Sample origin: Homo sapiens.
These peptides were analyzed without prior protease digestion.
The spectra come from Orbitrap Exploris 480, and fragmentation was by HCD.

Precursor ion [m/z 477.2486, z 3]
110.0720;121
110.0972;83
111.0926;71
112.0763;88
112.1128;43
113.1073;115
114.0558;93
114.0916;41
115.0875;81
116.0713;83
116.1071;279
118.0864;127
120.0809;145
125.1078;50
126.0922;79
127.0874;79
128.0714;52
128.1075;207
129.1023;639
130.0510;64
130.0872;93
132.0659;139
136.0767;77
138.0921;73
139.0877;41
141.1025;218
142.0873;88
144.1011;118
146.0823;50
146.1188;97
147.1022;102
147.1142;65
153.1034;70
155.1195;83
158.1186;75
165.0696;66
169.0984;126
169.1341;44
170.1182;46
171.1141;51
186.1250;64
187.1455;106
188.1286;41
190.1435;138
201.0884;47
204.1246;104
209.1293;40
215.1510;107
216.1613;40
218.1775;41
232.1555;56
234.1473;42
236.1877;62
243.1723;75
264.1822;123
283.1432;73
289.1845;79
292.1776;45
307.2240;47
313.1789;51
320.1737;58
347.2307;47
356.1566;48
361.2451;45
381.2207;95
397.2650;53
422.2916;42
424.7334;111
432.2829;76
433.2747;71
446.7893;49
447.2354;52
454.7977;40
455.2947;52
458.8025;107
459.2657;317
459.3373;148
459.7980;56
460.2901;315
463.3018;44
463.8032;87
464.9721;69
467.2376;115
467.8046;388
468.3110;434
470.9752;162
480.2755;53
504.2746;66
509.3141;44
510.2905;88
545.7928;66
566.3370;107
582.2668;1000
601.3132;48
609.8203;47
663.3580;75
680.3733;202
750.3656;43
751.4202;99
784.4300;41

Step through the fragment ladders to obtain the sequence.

Precursor neutral mass is 1428.724 Da (m/z 477.2486, charge state 3+).

Take water plus a proton (19.018) as the start and read the y series from the C-terminus:
y1 147.1142: +128.0964 = K
y2 234.1473: +87.0331 = S
y3 381.2207: +147.0734 = F
y4 509.3141: +128.0934 = K
y5 566.3370: +57.0229 = G
y6 680.3733: +114.0363 = N
y7 751.4202: +71.0469 = A
What remains between the final y ion and the whole peptide (MH+)? 678.31 = an unread stretch

From a start of one proton (1.007), the b ions read from the N-terminal end:
b2 320.1737: +319.1664 = a mass that would fit R + Y
b3 467.2376: +147.0639 = F
b4 582.2668: +115.0292 = D
b6 750.3656: +168.0988 = a mass that would fit A + P

Between the cleavages of b 582.2668 and y 751.4202, by the precursor mass: 97.05 = P

So far the sequence reads <319.1664>FDPANGKFSK, with masses in place of the unread parts.

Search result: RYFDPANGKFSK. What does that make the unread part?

The gap of 319.1664 is RY, calculated 319.164.
Total: 1428.715 Da calculated, 1428.724 Da from the precursor.

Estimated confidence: 0.99
Labelled peaks: 147.1142 is y1 +K; 234.1473 is y2 +S; 381.2207 is y3 +F; 509.3141 is y4 +K; 566.3370 is y5 +G; 680.3733 is y6 +N; 751.4202 is y7 +A; 424.7334 is y8^2+ +P; 320.1737 is b2 +RY; 467.2376 is b3 +F; 582.2668 is b4 +D; 750.3656 is b6 +PA; 129.1023 is y1-H2O; 130.0872 is y1-NH3; 663.3580 is y6-NH3; 292.1776 is a2; 283.1432 is int(PAN); 120.0809 is imm. F; 136.0767 is imm. Y